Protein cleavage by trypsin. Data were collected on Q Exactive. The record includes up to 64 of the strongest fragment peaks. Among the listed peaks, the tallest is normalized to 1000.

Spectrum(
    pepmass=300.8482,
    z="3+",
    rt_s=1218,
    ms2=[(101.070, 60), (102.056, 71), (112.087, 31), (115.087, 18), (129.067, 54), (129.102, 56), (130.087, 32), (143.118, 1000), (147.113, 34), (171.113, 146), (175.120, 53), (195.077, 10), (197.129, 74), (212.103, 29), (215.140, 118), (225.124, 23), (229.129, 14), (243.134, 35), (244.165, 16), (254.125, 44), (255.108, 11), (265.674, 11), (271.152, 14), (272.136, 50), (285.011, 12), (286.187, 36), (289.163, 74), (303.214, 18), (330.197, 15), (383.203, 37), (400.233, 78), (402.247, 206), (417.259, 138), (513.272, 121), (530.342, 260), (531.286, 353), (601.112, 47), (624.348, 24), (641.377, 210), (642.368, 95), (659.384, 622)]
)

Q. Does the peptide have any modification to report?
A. No, nothing to report.

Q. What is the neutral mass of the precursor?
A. In daltons, 899.523, from (m/z − 1.00728) × 3.

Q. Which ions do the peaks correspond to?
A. 101.070 -> a2, 102.056 -> immonium E, 112.087 -> immonium R-NH3, 129.067 -> b2, 129.102 -> y1-H2O, 130.087 -> y1-NH3, 147.113 -> y1, 265.674 -> y4++, 286.187 -> y2-NH3, 303.214 -> y2, 330.197 -> y5++, 400.233 -> y3-NH3, 417.259 -> y3, 530.342 -> y4, 641.377 -> y5-H2O, 659.384 -> y5

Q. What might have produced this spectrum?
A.
1. AGIELNRK | secure

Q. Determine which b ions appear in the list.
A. b2.

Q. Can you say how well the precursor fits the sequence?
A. The deviation from the calculated m/z of 300.8469 is +4.3 ppm.

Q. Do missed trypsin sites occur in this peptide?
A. 1 in total, after R7.